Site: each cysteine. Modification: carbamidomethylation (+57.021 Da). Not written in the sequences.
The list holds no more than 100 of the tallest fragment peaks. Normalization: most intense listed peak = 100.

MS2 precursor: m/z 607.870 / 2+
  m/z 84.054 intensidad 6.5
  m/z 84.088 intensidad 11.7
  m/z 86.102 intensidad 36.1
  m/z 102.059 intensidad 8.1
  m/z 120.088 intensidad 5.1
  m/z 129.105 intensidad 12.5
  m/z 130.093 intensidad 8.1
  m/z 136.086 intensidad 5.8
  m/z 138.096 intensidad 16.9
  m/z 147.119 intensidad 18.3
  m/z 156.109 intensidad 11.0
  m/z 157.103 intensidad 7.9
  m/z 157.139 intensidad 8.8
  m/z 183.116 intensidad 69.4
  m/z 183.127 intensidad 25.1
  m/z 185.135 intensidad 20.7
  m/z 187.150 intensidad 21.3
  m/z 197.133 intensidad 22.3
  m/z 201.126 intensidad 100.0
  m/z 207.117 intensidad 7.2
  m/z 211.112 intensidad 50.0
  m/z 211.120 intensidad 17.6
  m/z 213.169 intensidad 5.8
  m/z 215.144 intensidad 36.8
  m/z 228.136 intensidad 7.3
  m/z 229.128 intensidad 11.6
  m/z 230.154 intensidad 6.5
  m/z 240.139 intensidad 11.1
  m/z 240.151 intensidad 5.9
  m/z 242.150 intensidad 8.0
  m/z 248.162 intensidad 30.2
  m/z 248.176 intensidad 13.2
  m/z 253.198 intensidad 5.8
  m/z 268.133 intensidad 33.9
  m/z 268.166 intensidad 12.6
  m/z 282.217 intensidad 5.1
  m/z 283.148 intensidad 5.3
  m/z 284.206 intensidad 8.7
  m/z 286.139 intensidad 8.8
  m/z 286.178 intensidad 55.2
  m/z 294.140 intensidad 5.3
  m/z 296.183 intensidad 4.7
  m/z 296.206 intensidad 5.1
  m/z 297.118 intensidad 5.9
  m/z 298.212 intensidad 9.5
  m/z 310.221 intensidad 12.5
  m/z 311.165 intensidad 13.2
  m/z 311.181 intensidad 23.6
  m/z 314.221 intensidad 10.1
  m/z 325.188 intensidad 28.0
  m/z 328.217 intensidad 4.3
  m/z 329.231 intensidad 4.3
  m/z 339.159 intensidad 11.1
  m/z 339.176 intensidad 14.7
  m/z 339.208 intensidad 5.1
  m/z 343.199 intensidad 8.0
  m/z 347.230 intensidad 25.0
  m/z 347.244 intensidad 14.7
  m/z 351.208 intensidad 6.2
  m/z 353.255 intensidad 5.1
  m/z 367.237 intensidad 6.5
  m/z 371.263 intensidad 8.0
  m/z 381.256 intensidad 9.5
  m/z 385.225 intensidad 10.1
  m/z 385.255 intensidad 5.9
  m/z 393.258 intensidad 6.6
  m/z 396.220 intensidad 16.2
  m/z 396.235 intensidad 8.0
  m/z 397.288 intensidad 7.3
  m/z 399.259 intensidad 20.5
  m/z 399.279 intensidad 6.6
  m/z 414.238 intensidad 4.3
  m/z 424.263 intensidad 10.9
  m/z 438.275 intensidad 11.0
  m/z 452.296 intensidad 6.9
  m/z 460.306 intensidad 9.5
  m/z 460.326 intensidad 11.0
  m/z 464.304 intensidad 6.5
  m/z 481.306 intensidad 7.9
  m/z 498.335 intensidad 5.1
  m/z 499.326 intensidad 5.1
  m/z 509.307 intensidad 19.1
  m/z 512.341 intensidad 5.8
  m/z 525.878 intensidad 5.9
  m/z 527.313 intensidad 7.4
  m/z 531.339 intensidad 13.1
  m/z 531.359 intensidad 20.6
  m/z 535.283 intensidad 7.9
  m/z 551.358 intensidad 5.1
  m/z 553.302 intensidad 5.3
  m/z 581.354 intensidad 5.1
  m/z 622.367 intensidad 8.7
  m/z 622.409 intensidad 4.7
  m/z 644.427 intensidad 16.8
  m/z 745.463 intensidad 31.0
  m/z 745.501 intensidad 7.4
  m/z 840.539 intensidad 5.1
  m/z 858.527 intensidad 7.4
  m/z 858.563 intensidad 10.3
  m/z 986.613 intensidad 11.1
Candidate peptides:
1. EVGALTIAIVTK [99%]
PTMs: none
Matched intensity: 38%
Backbone bonds with an ion: 9 of 11
Protein's organism: Helicobacter pylori
Neutral mass: 1213.725 Da
Residues the ladder does not order: E1-V2, T11-K12
Peak identities:
| m/z | ion |
|---|---|
| 248.162 | y2 |
| 347.230 | y3 |
| 460.306 | y4 |
| 531.359 | y5 |
| 644.427 | y6 |
| 745.463 | y7 |
| 858.563 | y8 |
| 986.613 | y10 |
| 286.139 | b3 |
| 129.105 | y1-H2O |
| 230.154 | y2-H2O |
| 329.231 | y3-H2O |
| 840.539 | y8-H2O |
| 211.112 | b2-H2O |
| 268.133 | b3-H2O |
| 339.159 | b4-H2O |
| 553.302 | b6-H2O |
| 201.126 | a2 |
| 228.136 | internal VGA |
| 242.150 | internal GAL |
| 268.166 | internal ALT-H2O |
| 286.178 | internal ALT |
| 298.212 | internal IAI |
| 328.217 | internal LTI |
| 343.199 | internal GALT |
| 399.259 | internal ALTI |

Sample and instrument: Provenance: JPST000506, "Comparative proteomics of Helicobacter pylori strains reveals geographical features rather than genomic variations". Sample conditions: organism: Helicobacter pylori. Proteins were digested with trypsin.